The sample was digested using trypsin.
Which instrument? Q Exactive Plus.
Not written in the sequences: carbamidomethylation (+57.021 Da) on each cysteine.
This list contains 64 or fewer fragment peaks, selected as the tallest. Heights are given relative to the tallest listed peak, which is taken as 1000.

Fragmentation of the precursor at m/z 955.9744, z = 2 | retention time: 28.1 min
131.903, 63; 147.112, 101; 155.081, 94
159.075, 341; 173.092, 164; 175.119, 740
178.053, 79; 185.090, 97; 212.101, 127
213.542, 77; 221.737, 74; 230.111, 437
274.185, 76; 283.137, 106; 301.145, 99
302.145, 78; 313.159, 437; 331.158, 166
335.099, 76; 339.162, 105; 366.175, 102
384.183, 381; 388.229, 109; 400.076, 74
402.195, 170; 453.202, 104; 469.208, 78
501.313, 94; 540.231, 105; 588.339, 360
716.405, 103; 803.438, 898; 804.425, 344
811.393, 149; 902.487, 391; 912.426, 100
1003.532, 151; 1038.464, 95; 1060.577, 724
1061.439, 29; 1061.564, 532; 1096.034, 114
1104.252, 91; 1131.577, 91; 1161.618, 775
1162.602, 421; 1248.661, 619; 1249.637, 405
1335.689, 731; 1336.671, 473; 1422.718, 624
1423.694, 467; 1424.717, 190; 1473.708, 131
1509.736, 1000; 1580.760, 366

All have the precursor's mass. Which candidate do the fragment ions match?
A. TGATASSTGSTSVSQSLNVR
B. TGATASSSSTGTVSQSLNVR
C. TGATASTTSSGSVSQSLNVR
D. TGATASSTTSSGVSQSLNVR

B - TGATASSSSTGTVSQSLNVR.

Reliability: almost certain
Peak assignments: int(AT-H2O) 155.081, b2 159.075, int(AT) 173.092, y1 175.119, b3-H2O 212.101, b3 230.111, y2 274.185, b4 331.158, b5-H2O 384.183, y3 388.229, b5 402.195, y4 501.313, y5 588.339, y6 716.405, y7 803.438, y8 902.487, y10 1060.577, y11 1161.618, y12 1248.661, y13 1335.689, y14 1422.718, y15 1509.736, y16 1580.760